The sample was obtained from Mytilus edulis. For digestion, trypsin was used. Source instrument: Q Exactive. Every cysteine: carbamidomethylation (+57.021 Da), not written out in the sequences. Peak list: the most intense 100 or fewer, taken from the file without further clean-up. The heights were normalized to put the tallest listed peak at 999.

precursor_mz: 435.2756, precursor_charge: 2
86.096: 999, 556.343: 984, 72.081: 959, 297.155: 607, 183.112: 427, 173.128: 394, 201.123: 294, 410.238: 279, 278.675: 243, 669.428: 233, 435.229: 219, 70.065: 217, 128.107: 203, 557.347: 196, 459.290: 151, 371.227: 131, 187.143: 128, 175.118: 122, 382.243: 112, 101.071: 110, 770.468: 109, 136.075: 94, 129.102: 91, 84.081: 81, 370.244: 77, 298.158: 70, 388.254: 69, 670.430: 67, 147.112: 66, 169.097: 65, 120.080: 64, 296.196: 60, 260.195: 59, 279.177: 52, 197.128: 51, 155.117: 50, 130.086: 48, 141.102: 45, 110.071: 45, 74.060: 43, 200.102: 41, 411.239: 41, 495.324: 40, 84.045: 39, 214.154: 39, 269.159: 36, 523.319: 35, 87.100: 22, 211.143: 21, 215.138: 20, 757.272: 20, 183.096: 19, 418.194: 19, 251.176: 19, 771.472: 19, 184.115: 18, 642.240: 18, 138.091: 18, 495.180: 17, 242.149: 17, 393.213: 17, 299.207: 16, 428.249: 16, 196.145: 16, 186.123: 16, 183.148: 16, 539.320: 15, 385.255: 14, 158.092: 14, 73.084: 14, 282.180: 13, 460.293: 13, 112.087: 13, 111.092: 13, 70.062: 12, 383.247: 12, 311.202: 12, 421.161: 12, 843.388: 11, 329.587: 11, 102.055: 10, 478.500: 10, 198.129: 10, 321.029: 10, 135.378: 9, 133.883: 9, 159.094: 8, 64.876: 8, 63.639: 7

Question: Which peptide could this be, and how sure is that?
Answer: LSIPQAIK (99%)

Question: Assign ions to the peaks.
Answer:
  70.065 Imm-P
  84.045 Imm-Q-NH3
  84.081 Imm-K-NH3
  86.096 Imm-L/I
  87.100 Imm-L/I isotope
  101.071 Imm-Q
  129.102 y1-H2O
  130.086 y1-NH3
  147.112 y1
  173.128 a2
  183.112 b2-H2O
  183.148 internal-IP-CO
  184.115 b2-H2O isotope
  200.102 internal-QA
  201.123 b2
  211.143 internal-IP
  260.195 y2
  278.675 y5++
  279.177 y5++ isotope
  296.196 b3-H2O
  297.155 internal-PQA
  298.158 internal-PQA isotope
  410.238 internal-IPQA
  411.239 internal-IPQA isotope
  459.290 y4
  460.293 y4 isotope
  539.320 b5
  556.343 y5
  557.347 y5 isotope
  669.428 y6
  670.430 y6 isotope

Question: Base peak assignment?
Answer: The annotation at m/z 86.096 is Imm-L/I, which stands for the immonium ion of leucine or isoleucine.

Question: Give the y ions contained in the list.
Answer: y1, y2, y4, y5 and y6.

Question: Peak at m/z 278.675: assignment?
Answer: m/z 278.675 is y5++: the last 5 residues (PQAIK), charge 2+.

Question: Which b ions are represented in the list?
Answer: b2 and b5.